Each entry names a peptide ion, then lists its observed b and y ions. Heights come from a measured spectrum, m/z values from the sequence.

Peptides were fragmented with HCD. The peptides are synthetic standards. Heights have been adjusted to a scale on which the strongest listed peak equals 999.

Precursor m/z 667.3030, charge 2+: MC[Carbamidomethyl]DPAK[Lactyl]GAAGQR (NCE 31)
175.1190 / 206 "y1+"
360.1990 / 111 "y3+"
380.2090 / 45 "y7++"
415.7276 / 13 "y8++"
416.6700 / 8 "b7++"
431.2361 / 127 "y4+"
464.2540 / 577 "y9++"
502.2732 / 83 "y5+"
521.7675 / 7 "y10++"
559.2947 / 681 "y6+"
759.4108 / 248 "y7+"
830.4479 / 132 "y8+"
832.3328 / 57 "b7+"
927.5007 / 999 "y9+"
974.4070 / 16 "b9+"
1031.4285 / 9 "b10+"
1042.5276 / 356 "y10+"
1159.4871 / 6 "b11+"
1202.5582 / 3 "y11+"

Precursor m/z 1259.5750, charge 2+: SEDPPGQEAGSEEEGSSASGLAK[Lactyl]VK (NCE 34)
217.0819 / 245 "b2+"
246.1812 / 639 "y2+"
332.1089 / 610 "b3+"
446.2973 / 865 "y3+"
517.3344 / 999 "y4+"
687.4399 / 514 "y6+"
711.2944 / 532 "b7+"
774.4720 / 764 "y7+"
911.3741 / 387 "b9+"
932.5411 / 268 "y9+"
1045.4978 / 252 "y21++"
1076.5946 / 661 "y11+"
1094.0242 / 873 "y22++"
1205.6372 / 290 "y12+"
1678.8130 / 286 "y17+"

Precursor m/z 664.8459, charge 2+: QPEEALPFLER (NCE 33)
175.1190 / 275 "y1+"
226.1186 / 22 "b2+"
304.1616 / 116 "y2+"
355.1612 / 999 "b3+"
417.2456 / 82 "y3+"
974.5306 / 814 "y8+"

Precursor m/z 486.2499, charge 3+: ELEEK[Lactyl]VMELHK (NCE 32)
142.5895 / 2 "y2++"
147.1128 / 430 "y1+"
199.1315 / 31 "y3++"
243.1339 / 215 "b2+"
263.6528 / 2 "y4++"
284.1717 / 464 "y2+"
329.1731 / 145 "y5++"
351.1712 / 16 "b5++"
372.1765 / 22 "b3+"
378.7073 / 77 "y6++"
397.2558 / 283 "y3+"
478.7653 / 347 "y7++"
501.2191 / 16 "b4+"
526.2984 / 482 "y4+"
543.2866 / 145 "y8++"
607.8079 / 141 "y9++"
657.3389 / 999 "y5+"
664.3500 / 39 "y10++"
756.4073 / 551 "y6+"
800.4036 / 13 "b6+"
931.4441 / 6 "b7+"
956.5234 / 89 "y7+"
1085.5659 / 9 "y8+"

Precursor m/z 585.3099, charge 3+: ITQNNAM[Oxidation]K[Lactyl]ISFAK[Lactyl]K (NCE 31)
147.1128 / 999 "y1+"
215.1390 / 244 "b2+"
283.1708 / 142 "y4++"
347.2289 / 646 "y2+"
383.2289 / 68 "y6++"
418.2660 / 423 "y3+"
483.2870 / 628 "y7++"
495.2397 / 186 "b8++"
556.8046 / 79 "y8++"
565.3344 / 351 "y4+"
571.2834 / 221 "b5+"
642.3206 / 234 "b6+"
652.3665 / 891 "y5+"
765.4505 / 420 "y6+"
770.3954 / 17 "y12++"
789.3560 / 105 "b7+"
965.5666 / 102 "y7+"
989.4720 / 70 "b8+"
1112.6021 / 116 "y8+"

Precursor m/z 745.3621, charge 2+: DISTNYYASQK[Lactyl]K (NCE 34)
147.1128 / 161 "y1+"
229.1183 / 548 "b2+"
316.1503 / 130 "b3+"
347.2289 / 573 "y2+"
475.2875 / 130 "y3+"
562.3195 / 702 "y4+"
633.3566 / 805 "y5+"
796.4199 / 999 "y6+"
959.4833 / 555 "y7+"
1073.5262 / 397 "y8+"
1174.5739 / 263 "y9+"
1261.6060 / 691 "y10+"

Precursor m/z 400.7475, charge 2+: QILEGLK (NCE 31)
147.1128 / 97 "y1+"
242.1499 / 558 "b2+"
260.1969 / 2 "y2+"
280.1761 / 4 "y5++"
317.2183 / 476 "y3+"
355.2340 / 33 "b3+"
446.2609 / 209 "y4+"
484.2766 / 29 "b4+"
541.2980 / 16 "b5+"
559.3450 / 999 "y5+"
654.3821 / 1 "b6+"

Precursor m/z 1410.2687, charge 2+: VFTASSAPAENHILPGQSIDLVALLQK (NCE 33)
147.1128 / 194 "y1+"
247.1441 / 316 "b2+"
275.1714 / 343 "y2+"
348.1918 / 176 "b3+"
388.2554 / 655 "y3+"
501.3395 / 490 "y4+"
506.2609 / 127 "b5+"
572.3766 / 893 "y5+"
663.3279 / 111 "b13++"
664.3301 / 154 "b7+"
671.4450 / 219 "y6+"
784.5291 / 281 "y7+"
899.5560 / 106 "y8+"
994.5624 / 322 "y18++"
1099.6721 / 195 "y10+"
1212.5643 / 508 "b12+"
1325.6484 / 585 "b13+"
1381.8049 / 769 "y13+"
1438.7325 / 999 "b14+"
1494.8890 / 314 "y14+"

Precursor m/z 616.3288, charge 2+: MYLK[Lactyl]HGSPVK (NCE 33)
147.1128 / 855 "y1+"
295.1111 / 992 "b2+"
343.2340 / 419 "y3+"
445.2155 / 247 "b7++"
469.2769 / 316 "y8++"
487.2875 / 484 "y5+"
550.8086 / 298 "y9++"
624.3464 / 918 "y6+"
824.4625 / 999 "y7+"
889.4236 / 303 "b7+"
937.5466 / 826 "y8+"
1100.6099 / 266 "y9+"